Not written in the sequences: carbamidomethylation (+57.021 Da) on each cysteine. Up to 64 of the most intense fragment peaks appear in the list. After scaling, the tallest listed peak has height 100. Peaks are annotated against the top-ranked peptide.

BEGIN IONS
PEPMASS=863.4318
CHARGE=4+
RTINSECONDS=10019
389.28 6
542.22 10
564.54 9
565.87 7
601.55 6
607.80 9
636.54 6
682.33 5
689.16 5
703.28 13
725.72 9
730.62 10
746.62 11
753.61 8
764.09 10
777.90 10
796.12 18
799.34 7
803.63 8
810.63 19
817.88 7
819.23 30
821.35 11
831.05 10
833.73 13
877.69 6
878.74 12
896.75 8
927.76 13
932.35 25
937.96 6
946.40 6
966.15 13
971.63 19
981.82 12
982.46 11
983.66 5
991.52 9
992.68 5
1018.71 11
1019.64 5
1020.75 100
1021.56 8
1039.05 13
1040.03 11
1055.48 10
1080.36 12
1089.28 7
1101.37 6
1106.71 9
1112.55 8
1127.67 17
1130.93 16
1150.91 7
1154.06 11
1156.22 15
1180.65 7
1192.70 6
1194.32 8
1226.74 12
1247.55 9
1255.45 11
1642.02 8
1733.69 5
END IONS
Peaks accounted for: y_6^2 at 389.28, y_11^2 at 682.33, y_12^2 at 746.62, y_13^2 at 796.12, y_15^2 at 896.75, y_16^2 at 946.40, y_17^2 at 981.82, y_19^2 at 1089.28, y_22^2 at 1255.45, y_27^3 at 1020.75, b_6 at 601.55, y_5-NH3 at 703.28, y_9-NH3 at 1112.55, b_11-H2O at 1127.67, b_19-H2O^2 at 971.63
Hits:
#1 AATFPLQVLGFEVDAVN[+0.9840]SVQFSNHTGYSHWK, very low, 25%
#2 AATFPLQVLGFEVDAVNSVQ[+0.9840]FSNHTGYSHWK, very low, 25%
#3 AATFPLQVLGFEVDAVNSVQFSNHTGYSHWK picked at isotope +1, very low, 20%
#4 AATFPLQVLGFEVDAVNSVQFSN[+0.9840]HTGYSHWK, very low, 20%

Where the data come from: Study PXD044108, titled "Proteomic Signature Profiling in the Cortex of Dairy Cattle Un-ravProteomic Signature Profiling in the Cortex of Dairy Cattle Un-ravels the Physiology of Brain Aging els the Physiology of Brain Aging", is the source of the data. Sample: Bos taurus. Proteolytic enzyme: trypsin. The peptide ions were fragmented by CID; the mass spectrometer was LTQ Orbitrap. Low-resolution MS/MS; allow 0.5 m/z on fragment masses.